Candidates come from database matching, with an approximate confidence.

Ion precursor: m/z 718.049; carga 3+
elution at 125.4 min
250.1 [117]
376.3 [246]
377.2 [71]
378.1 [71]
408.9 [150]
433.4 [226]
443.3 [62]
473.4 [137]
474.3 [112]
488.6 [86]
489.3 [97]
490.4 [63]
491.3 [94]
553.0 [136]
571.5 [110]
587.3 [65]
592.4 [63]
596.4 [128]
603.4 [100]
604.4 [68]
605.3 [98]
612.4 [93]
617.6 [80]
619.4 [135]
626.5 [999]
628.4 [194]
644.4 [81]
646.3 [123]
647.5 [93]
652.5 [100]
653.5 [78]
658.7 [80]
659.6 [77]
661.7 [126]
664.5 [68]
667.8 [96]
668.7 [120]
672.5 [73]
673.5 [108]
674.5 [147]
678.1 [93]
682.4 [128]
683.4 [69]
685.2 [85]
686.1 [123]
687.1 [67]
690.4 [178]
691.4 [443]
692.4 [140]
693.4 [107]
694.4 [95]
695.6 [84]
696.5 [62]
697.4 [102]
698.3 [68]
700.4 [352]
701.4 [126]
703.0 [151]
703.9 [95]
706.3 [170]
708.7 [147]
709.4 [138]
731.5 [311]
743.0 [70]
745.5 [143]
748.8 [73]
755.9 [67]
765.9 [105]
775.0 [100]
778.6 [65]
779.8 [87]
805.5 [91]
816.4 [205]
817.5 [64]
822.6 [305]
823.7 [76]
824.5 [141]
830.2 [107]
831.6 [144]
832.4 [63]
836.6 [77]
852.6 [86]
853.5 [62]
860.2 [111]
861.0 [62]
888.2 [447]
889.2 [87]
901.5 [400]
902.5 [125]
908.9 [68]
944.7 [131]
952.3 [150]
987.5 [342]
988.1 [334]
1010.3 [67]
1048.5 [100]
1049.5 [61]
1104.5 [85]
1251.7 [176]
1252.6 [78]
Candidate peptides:
* (tmt)-GPVYVAC(cam)QFPISLLQAC(cam) | fairly high, 90%
Elemental formula: C95[13C]4H155N22[15N]O26S2; Protein: Sodium/potassium-transporting ATPase subunit beta-3 (ATP1B3, P54709); Position in protein: 138-154; Organism: Homo sapiens; Order not shown by the fragments: G1-Y4, A6-Q8, P10-I11
Matched peaks:
m/z 250.1: y2
m/z 491.3: y4
m/z 553.0: b8++
m/z 587.3: y5-NH3
m/z 626.5: b9++
m/z 646.3: b4
m/z 691.4: y6
m/z 692.4: y6 iso1
m/z 731.5: b11++
m/z 745.5: b5
m/z 765.9: b12-H2O++
m/z 775.0: b12++
m/z 822.6: b13-H2O++
m/z 831.6: b13++
m/z 888.2: b14++
m/z 901.5: y8
m/z 902.5: y8 iso1
m/z 952.3: b15++
m/z 987.5: b16++
m/z 1048.5: y9
m/z 1049.5: y9 iso1
m/z 1104.5: b8
m/z 1251.7: b9
m/z 1252.6: b9 iso1

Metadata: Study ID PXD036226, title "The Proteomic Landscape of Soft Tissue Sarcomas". Source organism: Homo sapiens. Experimental condition: material: formalin-fixed paraffin-embedded tumour tissue; clinical group: soft tissue sarcoma; mixed: 10 sarcoma patient samples plus pooled reference; fraction: high-pH fraction 04. Protein cleavage by trypsin. MS/MS on Orbitrap Fusion Lumos, fragmentation by CID. Expect fragment mass errors of up to 0.5 m/z.